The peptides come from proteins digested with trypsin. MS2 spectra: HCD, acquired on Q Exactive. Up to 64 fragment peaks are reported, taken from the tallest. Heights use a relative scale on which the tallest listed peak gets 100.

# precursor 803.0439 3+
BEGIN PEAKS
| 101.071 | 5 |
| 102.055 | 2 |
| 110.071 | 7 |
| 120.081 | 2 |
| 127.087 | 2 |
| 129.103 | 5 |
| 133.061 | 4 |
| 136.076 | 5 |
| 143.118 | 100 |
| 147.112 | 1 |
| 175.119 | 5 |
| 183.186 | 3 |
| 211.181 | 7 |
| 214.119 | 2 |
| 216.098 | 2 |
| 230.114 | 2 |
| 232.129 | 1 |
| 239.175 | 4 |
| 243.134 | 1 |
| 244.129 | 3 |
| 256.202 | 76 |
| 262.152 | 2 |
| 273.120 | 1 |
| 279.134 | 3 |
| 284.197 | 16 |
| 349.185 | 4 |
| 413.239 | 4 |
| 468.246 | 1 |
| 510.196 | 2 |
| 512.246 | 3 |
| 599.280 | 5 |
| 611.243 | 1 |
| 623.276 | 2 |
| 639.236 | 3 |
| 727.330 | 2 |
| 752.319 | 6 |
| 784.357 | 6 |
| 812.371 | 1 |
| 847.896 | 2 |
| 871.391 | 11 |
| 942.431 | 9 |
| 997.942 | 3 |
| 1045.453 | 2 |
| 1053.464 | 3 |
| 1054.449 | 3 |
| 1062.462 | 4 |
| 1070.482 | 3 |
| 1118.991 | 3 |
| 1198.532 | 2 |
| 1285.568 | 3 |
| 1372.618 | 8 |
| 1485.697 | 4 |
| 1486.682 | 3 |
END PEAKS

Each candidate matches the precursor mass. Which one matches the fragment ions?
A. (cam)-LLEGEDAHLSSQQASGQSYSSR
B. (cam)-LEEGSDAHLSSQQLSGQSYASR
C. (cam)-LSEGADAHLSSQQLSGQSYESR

Chosen: A ((cam)-LLEGEDAHLSSQQASGQSYSSR). b and y ions matched: 20 for A, 3 for B and 3 for C.

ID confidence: 0.85
Fragment matches: y1 = 175.119; y2 = 262.152; y3 = 349.185; y4 = 512.246; y5 = 599.280; y6 = 727.330; y7 = 784.357; y8 = 871.391; y9 = 942.431; y10 = 1070.482; y11 = 1198.532; y12 = 1285.568; y13 = 1372.618; y14 = 1485.697; y19++ = 997.942; y20++ = 1062.462; y21++ = 1118.991; b2 = 284.197; b3 = 413.239; b15++ = 812.371; y10-NH3 = 1053.464; a1 = 143.118; a2 = 256.202; internal SQ = 216.098; internal LE = 243.134; internal SGQ = 273.120; Q immonium = 101.071; E immonium = 102.055; H immonium = 110.071; Y immonium = 136.076